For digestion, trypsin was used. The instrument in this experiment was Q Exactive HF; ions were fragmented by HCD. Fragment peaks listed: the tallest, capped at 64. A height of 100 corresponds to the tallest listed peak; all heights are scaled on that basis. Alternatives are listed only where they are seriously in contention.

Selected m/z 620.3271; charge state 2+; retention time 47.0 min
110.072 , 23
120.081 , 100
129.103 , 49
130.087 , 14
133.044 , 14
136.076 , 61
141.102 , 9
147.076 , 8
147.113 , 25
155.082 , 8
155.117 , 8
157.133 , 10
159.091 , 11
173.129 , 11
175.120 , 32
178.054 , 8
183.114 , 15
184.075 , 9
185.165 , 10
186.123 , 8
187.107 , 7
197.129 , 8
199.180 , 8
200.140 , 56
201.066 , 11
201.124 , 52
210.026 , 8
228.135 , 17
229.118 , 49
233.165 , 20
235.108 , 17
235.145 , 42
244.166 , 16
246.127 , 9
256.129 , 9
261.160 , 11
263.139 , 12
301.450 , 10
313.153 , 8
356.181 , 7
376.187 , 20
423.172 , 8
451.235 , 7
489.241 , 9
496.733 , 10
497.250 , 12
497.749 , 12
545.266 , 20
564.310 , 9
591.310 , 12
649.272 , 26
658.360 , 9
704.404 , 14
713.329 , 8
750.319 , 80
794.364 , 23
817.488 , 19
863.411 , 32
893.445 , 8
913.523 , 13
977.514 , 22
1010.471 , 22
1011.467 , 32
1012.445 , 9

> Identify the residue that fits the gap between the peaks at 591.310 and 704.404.
Observed 113.094, residue mass 113.084, matched to leucine or isoleucine (L/I).

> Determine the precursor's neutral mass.
Subtract 1.00728 from the m/z and multiply the result by 2: 1238.640 Da.

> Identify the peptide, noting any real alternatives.
VYC(cam)LIM(ox)VTPK (firm)

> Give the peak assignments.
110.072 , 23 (?)
120.081 , 100 (?)
129.103 , 49 (y1-H2O)
130.087 , 14 (y1-NH3)
133.044 , 14 (immonium C(cam))
136.076 , 61 (immonium Y)
141.102 , 9 (?)
147.076 , 8 (?)
147.113 , 25 (y1)
155.082 , 8 (?)
155.117 , 8 (?)
157.133 , 10 (?)
159.091 , 11 (?)
173.129 , 11 (?)
175.120 , 32 (?)
178.054 , 8 (?)
183.114 , 15 (?)
184.075 , 9 (?)
185.165 , 10 (?)
186.123 , 8 (?)
187.107 , 7 (?)
197.129 , 8 (?)
199.180 , 8 (?)
200.140 , 56 (?)
201.066 , 11 (?)
201.124 , 52 (?)
210.026 , 8 (?)
228.135 , 17 (?)
229.118 , 49 (?)
233.165 , 20 (?)
235.108 , 17 (?)
235.145 , 42 (a2)
244.166 , 16 (y2)
246.127 , 9 (?)
256.129 , 9 (?)
261.160 , 11 (?)
263.139 , 12 (b2)
301.450 , 10 (?)
313.153 , 8 (?)
356.181 , 7 (?)
376.187 , 20 (?)
423.172 , 8 (b3)
451.235 , 7 (?)
489.241 , 9 (?)
496.733 , 10 (?)
497.250 , 12 (?)
497.749 , 12 (?)
545.266 , 20 (?)
564.310 , 9 (?)
591.310 , 12 (y5)
649.272 , 26 (?)
658.360 , 9 (?)
704.404 , 14 (y6)
713.329 , 8 (?)
750.319 , 80 (?)
794.364 , 23 (?)
817.488 , 19 (y7)
863.411 , 32 (?)
893.445 , 8 (?)
913.523 , 13 (y8-CH4SO)
977.514 , 22 (y8)
1010.471 , 22 (?)
1011.467 , 32 (?)
1012.445 , 9 (?)

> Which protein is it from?
C1GALT1-specific chaperone 1 (c1galt1c1, E7FBK8), residues 69 to 78.

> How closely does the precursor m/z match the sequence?
The calculated m/z is 620.3274, so the error is -0.5 ppm.

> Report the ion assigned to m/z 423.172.
m/z 423.172 is due to b3, that is, the first 3 residues (VYC), charge 1+.